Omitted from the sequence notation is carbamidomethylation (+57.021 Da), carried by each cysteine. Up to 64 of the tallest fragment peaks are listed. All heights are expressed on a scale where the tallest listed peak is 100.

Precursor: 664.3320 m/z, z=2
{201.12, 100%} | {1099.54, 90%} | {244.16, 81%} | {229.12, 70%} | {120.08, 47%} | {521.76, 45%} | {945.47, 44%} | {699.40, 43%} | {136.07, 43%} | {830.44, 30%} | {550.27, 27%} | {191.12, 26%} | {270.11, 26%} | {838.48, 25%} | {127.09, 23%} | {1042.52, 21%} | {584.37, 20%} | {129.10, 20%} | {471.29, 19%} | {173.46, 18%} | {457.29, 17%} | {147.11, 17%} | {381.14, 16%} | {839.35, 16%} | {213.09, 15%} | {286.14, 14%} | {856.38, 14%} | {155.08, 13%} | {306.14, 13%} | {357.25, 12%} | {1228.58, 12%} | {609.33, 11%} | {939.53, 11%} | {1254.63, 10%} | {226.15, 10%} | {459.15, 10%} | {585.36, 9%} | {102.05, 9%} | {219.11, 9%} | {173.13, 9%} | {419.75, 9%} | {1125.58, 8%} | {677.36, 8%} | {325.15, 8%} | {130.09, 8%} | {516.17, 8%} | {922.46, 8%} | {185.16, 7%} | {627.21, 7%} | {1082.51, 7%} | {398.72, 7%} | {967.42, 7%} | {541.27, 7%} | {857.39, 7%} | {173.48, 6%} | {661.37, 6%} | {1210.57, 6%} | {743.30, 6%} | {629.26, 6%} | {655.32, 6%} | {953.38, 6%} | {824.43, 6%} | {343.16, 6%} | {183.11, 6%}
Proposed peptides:
#1 VEGPDMDINLPK (99%)
Modifications: none
Formula: C57H94N14O20S
Monoisotopic mass: 1326.6490 Da
Error: +0.4 ppm
Explained intensity: 66%
Backbone bonds with an ion: 11 of 11
Order taken from the database: none
Labelled peaks:
147.11  y1
244.16  y2
357.25  y3
471.29  y4
584.37  y5
699.40  y6
830.44  y7
945.47  y8
1042.52  y9
521.76  y9^2
1099.54  y10
550.27  y10^2
1228.58  y11
229.12  b2
286.14  b3
629.26  b6
129.10  y1-18
130.09  y1-17
226.15  y2-18
1082.51  y10-17
541.27  y10-18^2
1210.57  y11-18
201.12  a2
655.32  prec-18^2
127.09  int. GP-28
155.08  int. GP
213.09  int. PD
270.11  int. GPD
343.16  int. DIN
459.15  int. PDMD
102.05  imm. E
Probable second peptide in the scan: AFTGFIVEADTPGVQPGRK (3+, m/z 664.02): b2 219.11, y4 457.29, y8 838.48, y9 939.53, y12 1254.63

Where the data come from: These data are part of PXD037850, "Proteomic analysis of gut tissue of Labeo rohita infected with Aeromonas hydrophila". The sample is from Labeo rohita. Sample details: material: intestine tissue; treatment: vehicle (PBS injection); time: 48 hours post infection. Proteins were cut into peptides with trypsin. Instrument: Orbitrap Fusion (fragmentation by HCD).